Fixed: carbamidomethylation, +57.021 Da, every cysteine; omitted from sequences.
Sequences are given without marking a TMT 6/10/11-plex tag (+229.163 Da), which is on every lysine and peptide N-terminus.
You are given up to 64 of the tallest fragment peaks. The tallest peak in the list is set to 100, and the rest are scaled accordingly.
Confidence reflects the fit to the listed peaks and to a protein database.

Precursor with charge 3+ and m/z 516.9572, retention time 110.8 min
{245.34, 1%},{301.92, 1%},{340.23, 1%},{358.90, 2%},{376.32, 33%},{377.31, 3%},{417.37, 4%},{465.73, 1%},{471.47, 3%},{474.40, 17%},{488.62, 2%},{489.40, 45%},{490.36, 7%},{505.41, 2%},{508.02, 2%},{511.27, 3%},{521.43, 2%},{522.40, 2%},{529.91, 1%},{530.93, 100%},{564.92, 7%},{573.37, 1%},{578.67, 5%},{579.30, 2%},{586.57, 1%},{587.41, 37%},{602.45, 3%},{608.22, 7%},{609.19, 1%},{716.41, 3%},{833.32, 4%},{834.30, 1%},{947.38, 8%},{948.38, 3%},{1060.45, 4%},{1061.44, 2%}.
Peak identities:
y1+ +K 376.32
y2+ +I 489.40
y5++ +GRM 417.37
y7++ +GG 474.40
b8+ 716.41
b8++ 358.90
b11+ +GRM 1060.45
b11++ 530.93
b12++ +I 587.41
y2-H2O+ 471.47
precursor-H2O+++ 511.27
y1+ M+1 377.31
y2+ M+1 490.36
b11+ M+1 1061.44
Peptide: GGGSGGGGGRMIK (0.70) or DEDSAEALLK (0.10)
The fragments do not clearly separate these candidates.

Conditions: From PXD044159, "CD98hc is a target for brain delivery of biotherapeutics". Derived from Homo sapiens. The enzyme used for digestion was trypsin. Mass spectrometer: Orbitrap Fusion. Fragmentation method: CID. Low-resolution MS/MS; allow 0.5 m/z on fragment masses.